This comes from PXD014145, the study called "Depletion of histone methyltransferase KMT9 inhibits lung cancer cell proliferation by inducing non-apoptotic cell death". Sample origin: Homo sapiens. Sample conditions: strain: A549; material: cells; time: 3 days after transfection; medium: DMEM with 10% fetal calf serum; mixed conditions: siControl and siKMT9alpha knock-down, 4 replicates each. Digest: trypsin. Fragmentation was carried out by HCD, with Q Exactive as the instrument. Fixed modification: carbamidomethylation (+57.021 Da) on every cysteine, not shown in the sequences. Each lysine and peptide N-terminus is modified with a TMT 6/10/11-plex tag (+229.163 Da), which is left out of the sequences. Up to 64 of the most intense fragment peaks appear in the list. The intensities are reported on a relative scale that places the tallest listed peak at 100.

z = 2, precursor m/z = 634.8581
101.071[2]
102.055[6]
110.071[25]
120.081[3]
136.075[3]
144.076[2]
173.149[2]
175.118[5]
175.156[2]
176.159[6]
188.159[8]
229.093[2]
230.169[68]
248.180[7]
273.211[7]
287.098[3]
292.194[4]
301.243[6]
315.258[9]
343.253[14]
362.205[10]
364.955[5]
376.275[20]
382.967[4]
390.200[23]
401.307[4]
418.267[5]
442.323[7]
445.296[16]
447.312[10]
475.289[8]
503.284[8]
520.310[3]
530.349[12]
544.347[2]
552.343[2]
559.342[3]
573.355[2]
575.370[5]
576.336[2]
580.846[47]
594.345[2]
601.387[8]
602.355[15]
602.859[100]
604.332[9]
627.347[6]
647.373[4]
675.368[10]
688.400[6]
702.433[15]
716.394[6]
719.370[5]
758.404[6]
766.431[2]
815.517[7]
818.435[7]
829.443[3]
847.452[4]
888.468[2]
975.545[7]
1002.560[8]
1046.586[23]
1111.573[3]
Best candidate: CITAM[Oxidation]AK
ID confidence: 99%
Modifications: oxidation on M5; Formula: C48[13C]8H99N11[15N]2O15S2; Precursor error: -1.4 ppm; Intensity explained: 51%; Source protein: Paxillin (PXN, P49023); Taxon: Homo sapiens; Order taken from the database: none
Assigned peaks: {"parent-CH4SO^2": 602.859, "tag ion": 230.169, "b1": 390.200, "y1": 376.275, "y5-CH4SO": 702.433, "y3-CH4SO": 530.349, "a1": 362.205, "y2": 447.312, "b4": 675.368, "b3": 604.332, "y4-CH4SO": 601.387, "a2": 475.289, "b2": 503.284, "y6-CH4SO": 815.517, "b5-CH4SO": 758.404, "y4-H2O": 647.373, "b6-CH4SO": 829.443, "a3": 576.336, "y3": 594.345, "y5": 766.431}